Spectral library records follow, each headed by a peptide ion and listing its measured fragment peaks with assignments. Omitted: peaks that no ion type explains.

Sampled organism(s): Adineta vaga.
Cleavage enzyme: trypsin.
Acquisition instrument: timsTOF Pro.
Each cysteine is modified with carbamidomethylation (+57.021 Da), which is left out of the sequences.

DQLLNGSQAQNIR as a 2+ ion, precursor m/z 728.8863
244.09 13 b2
357.18 45 b3
402.25 9 y3
470.26 19 b4
530.31 13 y4
601.34 25 y5
641.32 9 b6
816.43 12 y7
873.45 51 y8
970.47 16 y9-NH3
987.50 100 y9
1100.58 94 y10
Chance of being right: 90%

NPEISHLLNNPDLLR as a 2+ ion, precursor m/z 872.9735
341.15 1 b3
401.29 1 y3
541.26 1 b5
613.37 2 y5
660.31 1 b6-H2O
678.32 2 b6
727.41 1 y6
791.41 3 b7
841.45 3 y7
904.49 2 b8
954.54 4 y8
1067.62 3 y9
1204.68 3 y10
1291.71 4 y11
1404.80 2 y12
1533.84 2 y13
1630.90 4 y14
1744.94 100 p
Chance of being right: 99%

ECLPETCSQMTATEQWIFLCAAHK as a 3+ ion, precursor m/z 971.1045
272.07 3 b2-H2O
290.08 7 b2
385.15 6 b3-H2O
403.17 8 b3
586.28 2 y5
629.26 1 b5
699.36 4 y6
730.31 2 b6
829.41 1 y7-NH3
846.43 13 y7
872.33 1 b7-H2O
959.51 4 y8
1145.59 1 y9
1402.70 2 y11
1503.76 2 y12
1675.82 3 y14
1952.76 4 b16
2021.97 5 y17
2181.99 3 y18
2283.04 9 y19
2394.10 2 y20-H2O
2492.10 8 y21-NH3
2509.13 100 y21
2622.22 16 y22
2911.29 11 p
Chance of being right: 99%

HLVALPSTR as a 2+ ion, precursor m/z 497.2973
223.16 11 a2
251.15 11 b2
284.20 2 int LVA
332.21 4 b3-H2O
346.17 2 y3-NH3
350.22 3 b3
421.26 4 b4
443.23 20 y4-NH3
460.25 16 y4
488.79 1 p-NH3^2
534.35 1 b5
556.31 3 y5-NH3
573.34 11 y5
644.37 46 y6
726.41 2 y7-NH3
743.44 100 y7
856.53 55 y8
993.59 17 p
Chance of being right: 99%